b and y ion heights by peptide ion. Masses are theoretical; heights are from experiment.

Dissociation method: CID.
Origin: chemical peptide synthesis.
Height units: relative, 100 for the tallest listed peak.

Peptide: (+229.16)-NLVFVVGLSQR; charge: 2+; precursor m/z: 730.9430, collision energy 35
{303.178, 2} [y2]
{344.213, 44} [b1]
{390.210, 6} [y3]
{457.297, 64} [b2]
{503.294, 5} [y4]
{556.366, 78} [b3]
{560.315, 36} [y5]
{659.383, 34} [y6]
{703.434, 51} [b4]
{758.452, 34} [y7]
{802.502, 53} [b5]
{901.571, 41} [b6]
{905.520, 100} [y8]
{958.592, 28} [b7]
{1004.589, 66} [y9]
{1071.676, 18} [b8]
{1117.673, 30} [y10]
{1158.708, 6} [b9]
{1286.767, 5} [b10]

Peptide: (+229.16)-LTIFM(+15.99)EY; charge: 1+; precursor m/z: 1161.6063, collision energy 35
{343.254, 9} [b1]
{444.302, 30} [b2]
{458.159, 1} [y3]
{557.386, 66} [b3]
{605.228, 3} [y4]
{704.454, 87} [b4]
{819.359, 4} [y6]
{851.490, 39} [b5]
{980.532, 100} [b6]

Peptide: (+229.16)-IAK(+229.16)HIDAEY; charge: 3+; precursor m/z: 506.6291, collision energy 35
{182.081, 16} [y1]
{386.278, 11} [b3(2+)]
{454.808, 100} [b4(2+)]
{497.188, 16} [y4]
{511.350, 16} [b5(2+)]
{568.863, 74} [b6(2+)]
{604.382, 53} [b7(2+)]
{668.903, 95} [b8(2+)]